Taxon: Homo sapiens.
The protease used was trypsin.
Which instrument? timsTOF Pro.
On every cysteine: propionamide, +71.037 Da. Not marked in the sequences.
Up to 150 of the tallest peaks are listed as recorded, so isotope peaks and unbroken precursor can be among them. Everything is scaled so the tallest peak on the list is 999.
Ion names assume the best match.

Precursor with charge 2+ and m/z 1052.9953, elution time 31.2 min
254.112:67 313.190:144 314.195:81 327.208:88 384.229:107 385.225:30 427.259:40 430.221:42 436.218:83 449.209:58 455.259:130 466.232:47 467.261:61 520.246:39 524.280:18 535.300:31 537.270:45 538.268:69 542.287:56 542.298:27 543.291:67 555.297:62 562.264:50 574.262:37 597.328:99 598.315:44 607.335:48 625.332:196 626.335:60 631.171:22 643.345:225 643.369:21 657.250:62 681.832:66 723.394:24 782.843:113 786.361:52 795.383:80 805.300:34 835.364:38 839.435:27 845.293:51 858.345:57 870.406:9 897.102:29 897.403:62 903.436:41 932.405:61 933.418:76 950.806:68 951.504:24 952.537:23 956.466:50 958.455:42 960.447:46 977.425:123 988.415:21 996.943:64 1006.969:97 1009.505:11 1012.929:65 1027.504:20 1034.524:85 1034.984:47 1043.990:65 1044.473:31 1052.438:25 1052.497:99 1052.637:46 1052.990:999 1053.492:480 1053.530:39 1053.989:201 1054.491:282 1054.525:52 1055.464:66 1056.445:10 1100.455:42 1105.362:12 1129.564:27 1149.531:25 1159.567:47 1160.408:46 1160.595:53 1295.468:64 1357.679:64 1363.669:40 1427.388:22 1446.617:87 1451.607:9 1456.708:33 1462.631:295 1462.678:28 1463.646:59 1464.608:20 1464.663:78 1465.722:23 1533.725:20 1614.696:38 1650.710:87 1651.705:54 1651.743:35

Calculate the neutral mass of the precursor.
Multiplying (m/z − 1.00728) by 2 gives a neutral mass of 2103.976 Da.

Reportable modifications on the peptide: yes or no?
Affirmative: deamidation on N10.

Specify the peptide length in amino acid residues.
A total of 22 residues.

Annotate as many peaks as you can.
313.19 = b3 | 384.23 = b4 | 455.26 = b5 | 524.28 = b6-H2O | 542.30 = b6 | 562.26 = y5 | 625.33 = b7-H2O | 626.34 = b7-H2O isotope | 643.35 = b7 | 835.36 = y8 | 932.41 = y20++ | 956.47 = b10 | 977.43 = y10 | 1009.51 = b11-H2O | 1027.50 = b11 | 1043.99 = precursor-H2O++ | 1044.47 = precursor-NH3++ | 1052.99 = precursor++ | 1053.49 = precursor++ isotope | 1053.99 = precursor++ 2nd isotope | 1054.49 = precursor++ 3rd isotope | 1149.53 = y12 | 1357.68 = b15 | 1462.63 = y15 | 1463.65 = y15 isotope | 1650.71 = y17 | 1651.71 = y17 isotope

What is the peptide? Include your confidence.
IQAAASTPTN(+0.98)ATAASDANTGDR (fairly confident)

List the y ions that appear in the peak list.
y5, y8, y10, y12, y15, y17 and y20.

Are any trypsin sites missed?
The peptide contains none.

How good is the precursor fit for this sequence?
The m/z calculates to 1052.9907, so the error is +4.4 ppm.

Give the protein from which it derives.
Glycogen synthase kinase-3 beta (GSK3B, P49841), residues 384 to 405.